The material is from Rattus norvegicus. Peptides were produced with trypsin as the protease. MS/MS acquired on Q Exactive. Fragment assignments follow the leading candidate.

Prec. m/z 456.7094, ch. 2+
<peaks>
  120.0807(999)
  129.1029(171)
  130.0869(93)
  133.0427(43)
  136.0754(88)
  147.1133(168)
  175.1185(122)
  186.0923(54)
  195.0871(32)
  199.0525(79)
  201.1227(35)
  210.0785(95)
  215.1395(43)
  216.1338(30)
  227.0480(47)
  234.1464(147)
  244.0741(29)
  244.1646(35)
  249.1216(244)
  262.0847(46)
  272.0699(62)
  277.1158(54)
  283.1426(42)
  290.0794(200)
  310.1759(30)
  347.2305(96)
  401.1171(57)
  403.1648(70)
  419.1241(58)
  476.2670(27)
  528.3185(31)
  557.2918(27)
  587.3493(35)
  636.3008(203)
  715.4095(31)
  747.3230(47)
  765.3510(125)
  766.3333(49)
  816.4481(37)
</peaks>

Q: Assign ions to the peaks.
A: 147.1133 is y(1) +K, 234.1464 is y(2) +S, 347.2305 is y(3) +I, 476.2670 is y(4) +E, 636.3008 is y(5) +C[+57.0215], 765.3510 is y(6) +E, 277.1158 is b(2) +FE, 129.1029 is y(1)-H2O, 130.0869 is y(1)-NH3, 216.1338 is y(2)-H2O, 747.3230 is y(6)-H2O, 249.1216 is a(2), 201.1227 is int(IS), 262.0847 is int(EC[+57.0215]-CO), 272.0699 is int(EC[+57.0215]-H2O), 290.0794 is int(EC[+57.0215]), 401.1171 is int(EC[+57.0215]E-H2O), 403.1648 is int(C[+57.0215]EI), 419.1241 is int(EC[+57.0215]E), 120.0807 is immonium F, 133.0427 is immonium C(cam)

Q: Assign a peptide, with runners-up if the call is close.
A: FEC[+57.0215]EISK
How sure: confident

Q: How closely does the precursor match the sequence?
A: Theoretical m/z 456.7102; mass error -1.8 ppm.

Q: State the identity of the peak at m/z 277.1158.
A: That peak, m/z 277.1158, is b(2): the first 2 residues (FE), charge 1+.